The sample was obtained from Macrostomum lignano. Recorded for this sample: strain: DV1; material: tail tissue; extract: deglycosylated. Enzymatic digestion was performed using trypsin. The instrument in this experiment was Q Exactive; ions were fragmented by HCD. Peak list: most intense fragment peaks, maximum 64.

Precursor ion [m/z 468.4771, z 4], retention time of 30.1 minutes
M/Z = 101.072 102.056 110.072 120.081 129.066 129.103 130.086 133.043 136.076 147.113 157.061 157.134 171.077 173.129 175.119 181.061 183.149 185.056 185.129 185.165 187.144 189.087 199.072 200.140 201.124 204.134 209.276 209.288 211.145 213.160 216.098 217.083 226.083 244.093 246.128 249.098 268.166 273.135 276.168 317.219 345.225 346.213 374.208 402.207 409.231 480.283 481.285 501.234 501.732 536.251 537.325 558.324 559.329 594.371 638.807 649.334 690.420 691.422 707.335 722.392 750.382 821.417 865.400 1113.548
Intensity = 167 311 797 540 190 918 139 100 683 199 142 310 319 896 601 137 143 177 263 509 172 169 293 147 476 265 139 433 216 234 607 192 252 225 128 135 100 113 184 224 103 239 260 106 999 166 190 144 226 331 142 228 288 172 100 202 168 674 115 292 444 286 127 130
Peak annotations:
* 175.119 = y1
* 409.231 = y3
* 537.325 = y4
* 1113.548 = y9
* 638.807 = y10++
* 707.335 = y11++
* 217.083 = b2
* 199.072 = b2-H2O
* 189.087 = a2
* 101.072 = imm Q
* 102.056 = imm E
* 110.072 = imm H
* 120.081 = imm F
* 136.076 = imm Y
Proposed peptide: TDIQHYAEDNFKPHR, 0.99
Calculated monoisotopic mass: 1869.8758 Da
Precursor mass error: +1.9 ppm
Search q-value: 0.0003
Precursor neutral mass: 1869.879 Da
Order not fixed by the main ion series: T1-D2, I3-Q4, A7-F11, P13-H14